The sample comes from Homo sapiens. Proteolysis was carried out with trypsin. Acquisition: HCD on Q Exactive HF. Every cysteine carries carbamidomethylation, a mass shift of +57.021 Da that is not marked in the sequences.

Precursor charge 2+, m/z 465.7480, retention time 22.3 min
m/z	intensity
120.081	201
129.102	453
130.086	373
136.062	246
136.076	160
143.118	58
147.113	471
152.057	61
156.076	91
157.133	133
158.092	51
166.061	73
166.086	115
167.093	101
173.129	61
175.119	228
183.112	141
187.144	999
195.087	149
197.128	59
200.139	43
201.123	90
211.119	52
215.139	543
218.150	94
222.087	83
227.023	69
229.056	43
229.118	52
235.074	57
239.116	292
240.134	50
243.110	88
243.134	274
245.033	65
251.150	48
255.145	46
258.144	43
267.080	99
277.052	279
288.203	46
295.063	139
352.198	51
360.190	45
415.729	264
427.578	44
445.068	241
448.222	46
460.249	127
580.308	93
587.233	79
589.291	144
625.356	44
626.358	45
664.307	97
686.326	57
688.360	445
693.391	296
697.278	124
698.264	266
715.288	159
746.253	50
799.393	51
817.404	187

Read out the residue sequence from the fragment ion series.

The uncharged mass of the precursor at m/z 465.7480 (2+) is 929.481 Da.

y ions in order from the C-terminus, measured from water plus a proton (19.018):
y1 147.113: +128.095 = K
y2 218.150: +71.037 = A
y4 460.249: +242.099 = a gap (could be N + Q, in either order)
y5 589.291: +129.042 = E
y6 688.360: +99.069 = V
y7 817.404: +129.044 = E
Delta (MH+ - last y): 113.08 = L/I

Combined: LEVE(242.099 Da)AK. These steps give only the mass of each gap. L is written for L/I.

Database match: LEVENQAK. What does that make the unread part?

NQ accounts for the 242.099 gap (calc. 242.102).
Whole peptide: calculated 929.482 Da, measured 929.481.

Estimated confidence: very strong, 99%
Annotation: 129.102 is y1-H2O; 130.086 is y1-NH3; 147.113 is y1; 200.139 is y2-H2O; 201.123 is y2-NH3; 215.139 is a2; 218.150 is y2; 243.134 is b2; 460.249 is y4; 589.291 is y5; 688.360 is y6; 799.393 is y7-H2O; 817.404 is y7